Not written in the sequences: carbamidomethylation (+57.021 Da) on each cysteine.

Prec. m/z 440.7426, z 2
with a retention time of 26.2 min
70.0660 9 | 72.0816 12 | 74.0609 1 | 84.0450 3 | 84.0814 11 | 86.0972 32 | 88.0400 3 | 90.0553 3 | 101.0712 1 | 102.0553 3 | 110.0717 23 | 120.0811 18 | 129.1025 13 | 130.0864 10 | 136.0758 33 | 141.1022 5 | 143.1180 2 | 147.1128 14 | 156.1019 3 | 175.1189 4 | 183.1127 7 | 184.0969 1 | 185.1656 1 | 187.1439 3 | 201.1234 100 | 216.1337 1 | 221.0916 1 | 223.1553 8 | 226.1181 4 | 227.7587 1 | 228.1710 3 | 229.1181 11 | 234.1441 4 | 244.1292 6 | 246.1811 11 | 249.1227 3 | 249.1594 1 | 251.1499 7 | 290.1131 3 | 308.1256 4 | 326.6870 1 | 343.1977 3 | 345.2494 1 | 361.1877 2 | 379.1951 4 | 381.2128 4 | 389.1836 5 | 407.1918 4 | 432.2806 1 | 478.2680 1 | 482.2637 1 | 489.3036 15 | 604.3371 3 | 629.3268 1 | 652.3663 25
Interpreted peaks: 147.1128 [y1 +K] | 246.1811 [y2 +V] | 345.2494 [y3 +V] | 432.2806 [y4 +S] | 489.3036 [y5 +G] | 652.3663 [y6 +Y] | 326.6870 [y6^2] | 229.1181 [b2 +DL] | 129.1025 [y1-18] | 130.0864 [y1-17] | 228.1710 [y2-18] | 88.0400 [a1] | 201.1234 [a2] | 221.0916 [internal YG] | 226.1181 [internal GSV-18] | 244.1292 [internal GSV] | 290.1131 [internal YGS-18] | 308.1256 [internal YGS] | 343.1977 [internal GSVV] | 407.1918 [internal YGSV] | 72.0816 [immonium V] | 84.0814 [immonium K-17] | 86.0972 [immonium L/I] | 136.0758 [immonium Y]
Interpretation: DLYGSVVK - almost certain
Modifications: none | Monoisotopic mass: 879.4702 Da | Mass error: +0.5 ppm | Share of listed intensity explained: 71% | Backbone bonds with an ion: 6 of 7 | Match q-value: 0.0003 | Protein match: Membrane protein (MXAN_6083, Q1CZF5) | Species: Myxococcus xanthus

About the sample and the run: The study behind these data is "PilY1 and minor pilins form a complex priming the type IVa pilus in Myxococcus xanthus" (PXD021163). Sample organism: Myxococcus xanthus DK 1622. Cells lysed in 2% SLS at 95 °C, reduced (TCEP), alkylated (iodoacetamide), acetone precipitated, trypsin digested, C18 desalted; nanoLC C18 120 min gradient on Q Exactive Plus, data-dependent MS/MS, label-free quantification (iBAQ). The sample: strain: DK1622 derivative. For digestion, trypsin was used.